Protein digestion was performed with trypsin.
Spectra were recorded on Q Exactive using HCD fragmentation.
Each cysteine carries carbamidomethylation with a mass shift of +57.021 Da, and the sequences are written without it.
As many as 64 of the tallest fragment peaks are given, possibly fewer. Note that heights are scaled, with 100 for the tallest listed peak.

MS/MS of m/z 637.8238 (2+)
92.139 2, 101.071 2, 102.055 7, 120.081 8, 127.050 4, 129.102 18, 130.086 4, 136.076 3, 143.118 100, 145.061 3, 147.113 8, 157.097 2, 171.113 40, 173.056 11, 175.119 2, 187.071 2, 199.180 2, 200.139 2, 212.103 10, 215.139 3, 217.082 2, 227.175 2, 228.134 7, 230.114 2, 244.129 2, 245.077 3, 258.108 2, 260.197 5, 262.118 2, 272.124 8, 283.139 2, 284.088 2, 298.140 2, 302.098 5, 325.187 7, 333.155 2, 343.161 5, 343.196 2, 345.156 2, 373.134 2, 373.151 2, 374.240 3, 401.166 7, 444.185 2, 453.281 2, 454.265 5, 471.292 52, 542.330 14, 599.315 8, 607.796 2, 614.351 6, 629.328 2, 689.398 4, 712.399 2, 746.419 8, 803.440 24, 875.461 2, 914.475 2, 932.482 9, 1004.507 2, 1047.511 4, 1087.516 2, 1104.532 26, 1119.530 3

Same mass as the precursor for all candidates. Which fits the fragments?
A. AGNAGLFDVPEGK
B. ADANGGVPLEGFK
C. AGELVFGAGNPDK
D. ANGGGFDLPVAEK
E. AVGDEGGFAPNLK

Pick E, AVGDEGGFAPNLK.

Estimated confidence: near certain
Fragment matches: E immonium = 102.055, F immonium = 120.081, y1-H2O = 129.102, y1-NH3 = 130.086, a2 = 143.118, internal-GD-CO = 145.061, y1 = 147.113, internal-VG = 157.097, b2 = 171.113, internal-GD = 173.056, internal-EG = 187.071, a3 = 200.139, internal-PN = 212.103, internal-DE-CO = 217.082, b3 = 228.134, internal-DE = 245.077, y2 = 260.197, internal-GGF = 262.118, internal-VGD = 272.124, internal-APN = 283.139, internal-GDE-H2O = 284.088, internal-GDE = 302.098, internal-PNL = 325.187, internal-GGFA = 333.155, b4 = 343.161, y3 = 374.240, internal-VGDE = 401.166, y4-H2O = 453.281, y4-NH3 = 454.265, y4 = 471.292, y5 = 542.330, y6 = 689.398, y7 = 746.419, y8 = 803.440, y9-H2O = 914.475, y9 = 932.482, y10 = 1047.511, y11 = 1104.532